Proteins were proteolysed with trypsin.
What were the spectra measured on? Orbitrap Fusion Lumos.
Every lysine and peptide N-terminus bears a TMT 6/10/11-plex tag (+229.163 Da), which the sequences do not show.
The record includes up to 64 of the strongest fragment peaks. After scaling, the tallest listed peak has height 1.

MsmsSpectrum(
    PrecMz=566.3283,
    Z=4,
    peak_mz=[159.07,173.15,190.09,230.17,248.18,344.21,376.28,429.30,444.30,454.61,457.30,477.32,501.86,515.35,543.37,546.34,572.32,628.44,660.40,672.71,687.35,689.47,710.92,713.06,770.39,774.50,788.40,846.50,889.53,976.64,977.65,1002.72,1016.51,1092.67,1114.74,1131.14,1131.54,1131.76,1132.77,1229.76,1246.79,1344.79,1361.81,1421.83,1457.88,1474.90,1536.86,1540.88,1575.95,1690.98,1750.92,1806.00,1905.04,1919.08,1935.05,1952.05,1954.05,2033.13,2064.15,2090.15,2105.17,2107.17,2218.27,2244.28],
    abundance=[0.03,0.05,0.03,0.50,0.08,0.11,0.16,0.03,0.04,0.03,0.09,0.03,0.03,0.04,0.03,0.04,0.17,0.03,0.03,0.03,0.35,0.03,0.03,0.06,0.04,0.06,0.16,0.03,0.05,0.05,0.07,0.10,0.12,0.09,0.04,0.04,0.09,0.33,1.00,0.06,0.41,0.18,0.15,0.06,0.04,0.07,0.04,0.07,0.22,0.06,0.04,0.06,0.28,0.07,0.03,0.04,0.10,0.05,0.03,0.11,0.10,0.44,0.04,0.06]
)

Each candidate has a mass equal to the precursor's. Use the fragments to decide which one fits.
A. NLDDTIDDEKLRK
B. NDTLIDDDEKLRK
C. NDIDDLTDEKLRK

Option A. Matched b and y fragment ions: 19 for A, 11 for B and 13 for C.

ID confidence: confident
Fragment ions: 230.17: intact tag | 344.21: b1 | 376.28: y1 | 429.30: a2 | 454.61: y7^3 | 457.30: b2 | 501.86: y4^2 | 515.35: y2-17 | 572.32: b3 | 628.44: y3-17 | 687.35: b4 | 770.39: b5-18 | 788.40: b5 | 1002.72: y4 | 1016.51: b7 | 1114.74: y5-17 | 1131.54: b8 | 1131.76: y5 | 1229.76: y6-17 | 1246.79: y6 | 1344.79: y7-17 | 1361.81: y7 | 1457.88: y8-17 | 1474.90: y8 | 1575.95: y9 | 1690.98: y10 | 1806.00: y11 | 1919.08: y12